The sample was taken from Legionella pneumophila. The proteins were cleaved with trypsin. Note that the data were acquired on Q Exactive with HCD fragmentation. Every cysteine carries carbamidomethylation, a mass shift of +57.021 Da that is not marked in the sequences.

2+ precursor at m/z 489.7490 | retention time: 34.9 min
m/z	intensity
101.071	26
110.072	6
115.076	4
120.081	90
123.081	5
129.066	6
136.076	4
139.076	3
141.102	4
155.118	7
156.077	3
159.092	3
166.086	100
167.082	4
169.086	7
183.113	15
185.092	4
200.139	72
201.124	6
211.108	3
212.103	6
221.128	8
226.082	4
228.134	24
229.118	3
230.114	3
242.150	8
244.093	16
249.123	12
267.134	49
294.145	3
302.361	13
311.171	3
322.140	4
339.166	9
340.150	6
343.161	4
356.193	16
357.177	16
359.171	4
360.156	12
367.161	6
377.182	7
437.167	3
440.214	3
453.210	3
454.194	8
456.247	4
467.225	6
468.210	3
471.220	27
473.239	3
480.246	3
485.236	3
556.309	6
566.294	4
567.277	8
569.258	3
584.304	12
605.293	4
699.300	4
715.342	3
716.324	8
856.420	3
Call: NLQDLQTF
P(correct): 99%
Molecular formula: C43H67N11O15 | Calculated monoisotopic mass: 977.4818 Da | Mass error: +1.7 ppm | Share of listed intensity explained: 74% | Cleavages seen: 6 of 7 | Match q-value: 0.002 | Residues whose order the peaks leave open: N1-L2
Ions assigned: 166.086 = y1 | 267.134 = y2 | 228.134 = b2 | 356.193 = b3 | 471.220 = b4 | 584.304 = b5 | 249.123 = y2-H2O | 377.182 = y3-H2O | 605.293 = y5-H2O | 211.108 = b2-NH3 | 339.166 = b3-NH3 | 453.210 = b4-H2O | 454.194 = b4-NH3 | 566.294 = b5-H2O | 567.277 = b5-NH3 | 200.139 = a2 | 556.309 = a5 | 201.124 = DL-CO internal | 212.103 = QT-H2O internal | 229.118 = DL internal | 230.114 = QT internal | 242.150 = LQ internal | 244.093 = QD internal | 357.177 = LQD internal | 485.236 = QDLQ internal | 101.071 = imm(Q) | 120.081 = imm(F)